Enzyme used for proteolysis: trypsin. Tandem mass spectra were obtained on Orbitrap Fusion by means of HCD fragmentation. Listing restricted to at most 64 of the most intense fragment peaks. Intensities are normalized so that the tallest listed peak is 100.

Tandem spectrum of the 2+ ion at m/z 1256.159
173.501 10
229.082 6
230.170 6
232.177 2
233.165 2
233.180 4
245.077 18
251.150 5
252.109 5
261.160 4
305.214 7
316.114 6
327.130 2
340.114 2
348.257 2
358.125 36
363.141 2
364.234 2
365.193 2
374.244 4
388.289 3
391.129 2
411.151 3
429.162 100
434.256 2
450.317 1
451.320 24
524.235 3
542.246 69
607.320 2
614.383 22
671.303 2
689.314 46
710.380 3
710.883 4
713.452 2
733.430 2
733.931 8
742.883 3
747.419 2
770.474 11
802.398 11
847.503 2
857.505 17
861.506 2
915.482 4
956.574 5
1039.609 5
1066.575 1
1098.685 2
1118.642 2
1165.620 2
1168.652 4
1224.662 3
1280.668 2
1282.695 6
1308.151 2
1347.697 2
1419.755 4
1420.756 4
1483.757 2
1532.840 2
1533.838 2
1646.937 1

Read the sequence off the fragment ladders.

Precursor: m/z 1256.159; charge: 2+; neutral mass: 2510.303 Da.

y series (read from the C-terminus; start 19.018, water plus a proton):
y1 451.320: +432.302 = K(+304.21)
y2 614.383: +163.063 = Y
y3 713.452: +99.069 = V
y4 770.474: +57.022 = G
y5 857.505: +87.031 = S
y6 956.574: +99.069 = V
y? 1483.757: +527.183 = a gap, not read here
Mass difference, last y ion to MH+: 1027.55 = a gap, not read here

Beginning at a proton (1.007), read the b ions from the N-terminus:
b2 229.082: +228.075 = a gap that fits M + P, or N + N (order open)
b3 358.125: +129.043 = E
b4 429.162: +71.037 = A
b5 542.246: +113.084 = L/I
b6 689.314: +147.068 = F
b7 802.398: +113.084 = L/I
b8 915.482: +113.084 = L/I
b10 1165.620: +250.138 = a gap that fits H + L/I (order open)

b 915.482 plus y 1483.757 differs from the neutral mass plus two protons by 113.08 = L/I
b 1165.620 plus y 1483.757 differs from the neutral mass plus two protons by 137.06 = H
b 1165.620 plus y 956.574 differs from the neutral mass plus two protons by 390.12 = a gap, not read here

Combined: [228.075]EALFLLLH[390.12]VSGVYK[TMTpro]. These steps give only the mass of each gap. I and L are not distinguished.

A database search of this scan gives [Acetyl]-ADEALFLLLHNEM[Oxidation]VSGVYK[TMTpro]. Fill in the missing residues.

228.075 Da is [Acetyl]-AD, whose residues add up to 228.075.
390.12 Da is NEM[Oxidation], whose residues add up to 390.121.
Total: 2510.305 Da calculated, 2510.303 Da from the precursor.

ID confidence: confident
What each peak is: 451.320 [y1], 614.383 [y2], 713.452 [y3], 770.474 [y4], 857.505 [y5], 956.574 [y6], 1483.757 [y10], 229.082 [b2], 358.125 [b3], 429.162 [b4], 542.246 [b5], 689.314 [b6], 802.398 [b7], 915.482 [b8], 1165.620 [b10], 1039.609 [y7-CH4SO], 1168.652 [y8-CH4SO], 1282.695 [y9-CH4SO], 1419.755 [y10-CH4SO], 1532.840 [y11-CH4SO], 340.114 [b3-H2O], 411.151 [b4-H2O], 524.235 [b5-H2O], 671.303 [b6-H2O], 233.165 [int(LF-CO)], 245.077 [int(DE)], 251.150 [int(LH)], 252.109 [int(HN)], 261.160 [int(LF)], 316.114 [int(DEA)], 364.234 [int(LLH)], 365.193 [int(LHN)], 374.244 [int(LFL)], 391.129 [int(NEM[Oxidation])], 305.214 [tag ion], 1420.756 [y10-CH4SO isotope], 1533.838 [y11-CH4SO isotope]